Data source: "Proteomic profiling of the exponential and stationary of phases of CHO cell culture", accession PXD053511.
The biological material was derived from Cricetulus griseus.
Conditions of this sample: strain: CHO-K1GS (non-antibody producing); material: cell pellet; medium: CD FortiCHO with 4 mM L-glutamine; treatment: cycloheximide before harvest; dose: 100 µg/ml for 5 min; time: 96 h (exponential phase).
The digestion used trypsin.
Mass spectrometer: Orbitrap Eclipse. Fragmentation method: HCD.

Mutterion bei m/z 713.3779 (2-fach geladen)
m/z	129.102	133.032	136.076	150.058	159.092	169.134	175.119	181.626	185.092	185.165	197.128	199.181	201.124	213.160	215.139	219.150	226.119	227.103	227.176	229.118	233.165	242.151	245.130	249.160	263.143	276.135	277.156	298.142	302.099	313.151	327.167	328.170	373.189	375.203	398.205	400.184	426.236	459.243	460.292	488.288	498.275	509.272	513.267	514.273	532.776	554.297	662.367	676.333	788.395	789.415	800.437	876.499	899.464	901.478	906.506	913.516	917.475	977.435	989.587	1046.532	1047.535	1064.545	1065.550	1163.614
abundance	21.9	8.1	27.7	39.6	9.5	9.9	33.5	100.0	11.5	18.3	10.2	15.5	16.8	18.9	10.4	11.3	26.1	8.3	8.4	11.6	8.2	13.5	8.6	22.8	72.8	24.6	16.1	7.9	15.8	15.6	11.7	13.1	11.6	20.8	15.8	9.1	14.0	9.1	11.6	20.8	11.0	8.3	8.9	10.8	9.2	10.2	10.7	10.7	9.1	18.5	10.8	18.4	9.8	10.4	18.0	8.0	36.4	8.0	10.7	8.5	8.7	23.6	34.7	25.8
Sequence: LYSPSQIGAFVLM
Assignment confidence: 99%
PTMs: none; Molecular formula: C67H104N14O18S; Calculated mass: 1424.7374 Da; Error: +2.7 ppm; Matched intensity: 40%; Backbone bonds with an ion: 7 of 12; Precursor neutral mass: 1424.741 Da; Order not shown by the fragments: L1-Y2, S3-Q6, G8-A9
Annotation: 150.058 y1, 263.143 y2, 277.156 b2, 676.333 b6, 789.415 b7, 917.475 b9, 1064.545 b10, 1163.614 b11, 245.130 y2-18, 899.464 b9-18, 1046.532 b10-18, 249.160 a2, 242.151 internal IGA, 276.135 internal GAF, 313.151 internal PSQ, 375.203 internal GAFV, 400.184 internal SPSQ, 426.236 internal PSQI, 554.297 internal PSQIGA, 136.076 immonium Y, 1047.535 b10-18 iso1